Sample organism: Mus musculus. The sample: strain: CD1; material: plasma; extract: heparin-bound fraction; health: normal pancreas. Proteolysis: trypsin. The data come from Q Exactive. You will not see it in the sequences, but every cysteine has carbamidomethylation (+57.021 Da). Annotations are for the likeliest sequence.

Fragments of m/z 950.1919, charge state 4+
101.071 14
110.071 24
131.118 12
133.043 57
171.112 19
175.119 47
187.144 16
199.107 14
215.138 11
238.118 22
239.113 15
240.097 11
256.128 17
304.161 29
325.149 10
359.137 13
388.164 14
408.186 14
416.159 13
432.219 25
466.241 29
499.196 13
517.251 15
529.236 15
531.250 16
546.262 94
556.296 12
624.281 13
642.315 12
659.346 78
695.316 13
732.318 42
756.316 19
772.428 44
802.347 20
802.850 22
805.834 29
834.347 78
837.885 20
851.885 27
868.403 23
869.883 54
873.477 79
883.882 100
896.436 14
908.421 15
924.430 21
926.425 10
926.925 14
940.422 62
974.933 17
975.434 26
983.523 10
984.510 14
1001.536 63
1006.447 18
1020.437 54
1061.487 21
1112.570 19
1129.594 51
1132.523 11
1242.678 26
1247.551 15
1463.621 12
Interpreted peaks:
- 175.119: y1 +R
- 304.161: y2 +E
- 432.219: y3 +Q
- 546.262: y4 +N
- 659.346: y5 +L
- 772.428: y6 +L
- 873.477: y7 +T
- 1001.536: y8 +Q
- 1129.594: y9 +Q
- 1242.678: y10 +L
- 466.241: b4
- 924.430: b9
- 1061.487: b10 +H
- 531.250: b10++
- 1132.523: b11 +A
- 1247.551: b12 +D
- 624.281: b12++
- 1463.621: b14 +TD
- 732.318: b14++
- 805.834: b15++ +M[Oxidation]
- 834.347: b16++ +G
- 883.882: b17++ +V
- 940.422: b18++ +L
- 1020.437: b19++ +C
- 529.236: y4-NH3
- 642.315: y5-NH3
- 983.523: y8-H2O
- 984.510: y8-NH3
- 1112.570: y9-NH3
- 556.296: y9-H2O++
- 896.436: a9
- 171.112: int PT-CO
- 187.144: int TL-CO
- 199.107: int PT
- 215.138: int TL
- 238.118: int PTG-H2O
- 256.128: int PTG
- 359.137: int CPT
- 388.164: int GGCL
- 416.159: int CPTG
- 101.071: imm Q
- 110.071: imm H
- 133.043: imm C(cam)
Peptide: RPPDAGGCLHADTDM[Oxidation]GVLCPTGCTLQQTLLNQER
Est. probability: 99%
Other candidates: none found
Modifications: oxidation on M15; Mass error: -0.1 ppm; Matched intensity: 78%; Protein match: Fibrinogen beta chain (Fgb, Q8K0E8); Organism: Mus musculus; Neutral mass: 3796.738 Da